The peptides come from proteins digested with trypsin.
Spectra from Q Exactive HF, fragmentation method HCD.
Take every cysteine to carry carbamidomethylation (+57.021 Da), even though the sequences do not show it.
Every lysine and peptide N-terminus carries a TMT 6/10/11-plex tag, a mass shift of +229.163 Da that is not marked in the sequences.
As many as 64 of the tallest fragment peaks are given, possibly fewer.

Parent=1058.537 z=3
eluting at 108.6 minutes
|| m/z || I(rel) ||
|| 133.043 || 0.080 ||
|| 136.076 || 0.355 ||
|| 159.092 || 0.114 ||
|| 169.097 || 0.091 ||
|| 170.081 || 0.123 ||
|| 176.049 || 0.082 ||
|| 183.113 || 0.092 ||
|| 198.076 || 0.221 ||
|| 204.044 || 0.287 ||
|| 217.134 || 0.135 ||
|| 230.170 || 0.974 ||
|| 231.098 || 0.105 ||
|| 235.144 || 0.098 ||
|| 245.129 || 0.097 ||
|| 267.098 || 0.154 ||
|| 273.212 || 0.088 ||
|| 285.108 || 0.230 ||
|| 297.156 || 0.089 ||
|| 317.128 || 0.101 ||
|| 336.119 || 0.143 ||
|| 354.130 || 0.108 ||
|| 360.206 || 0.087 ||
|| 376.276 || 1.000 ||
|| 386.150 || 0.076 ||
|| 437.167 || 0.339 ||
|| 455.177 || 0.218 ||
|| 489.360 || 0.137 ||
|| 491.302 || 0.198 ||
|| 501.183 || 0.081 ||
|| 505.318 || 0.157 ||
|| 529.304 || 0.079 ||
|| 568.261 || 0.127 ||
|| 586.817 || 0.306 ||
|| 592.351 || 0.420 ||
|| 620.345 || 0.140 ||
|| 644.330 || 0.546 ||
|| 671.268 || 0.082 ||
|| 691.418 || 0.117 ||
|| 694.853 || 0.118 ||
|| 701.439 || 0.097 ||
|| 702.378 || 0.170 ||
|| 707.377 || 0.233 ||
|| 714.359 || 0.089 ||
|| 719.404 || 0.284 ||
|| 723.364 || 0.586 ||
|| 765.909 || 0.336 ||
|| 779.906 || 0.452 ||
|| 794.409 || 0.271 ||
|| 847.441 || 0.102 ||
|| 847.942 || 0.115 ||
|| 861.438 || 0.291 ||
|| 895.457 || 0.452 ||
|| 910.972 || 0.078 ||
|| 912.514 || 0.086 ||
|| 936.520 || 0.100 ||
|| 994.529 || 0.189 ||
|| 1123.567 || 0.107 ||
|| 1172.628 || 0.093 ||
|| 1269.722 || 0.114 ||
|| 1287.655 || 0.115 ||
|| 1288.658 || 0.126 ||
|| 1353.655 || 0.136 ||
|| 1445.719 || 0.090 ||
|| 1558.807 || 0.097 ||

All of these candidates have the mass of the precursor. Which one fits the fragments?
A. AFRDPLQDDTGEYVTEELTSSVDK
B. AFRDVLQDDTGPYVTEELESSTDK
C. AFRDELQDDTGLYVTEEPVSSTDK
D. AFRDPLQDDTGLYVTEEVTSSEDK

D = AFRDPLQDDTGLYVTEEVTSSEDK.

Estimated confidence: 99%
Fragment matches: 376.276 y1 | 230.170 cleaved tag | 723.364 b11(2+) | 644.330 b9(2+) | 895.457 y6 | 779.906 b12(2+) | 136.076 immonium Y | 586.817 b8(2+) | 861.438 b13(2+) | 719.404 b4 | 794.409 y5 | 707.377 y4 | 491.302 y2 | 994.529 y7 | 702.378 b4-17 | 620.345 y3 | 1353.655 y10 | 1288.658 b9+i | 694.853 b10(2+) | 1287.655 b9 | 1123.567 y8 | 231.098 int(TE) | 1558.807 b12 | 1172.628 b8 | 1445.719 b11 | 714.359 b11-18(2+) | 273.212 a1 | 360.206 b4(2+) | 912.514 b6-17 | 529.304 b7(2+) | 910.972 b14(2+)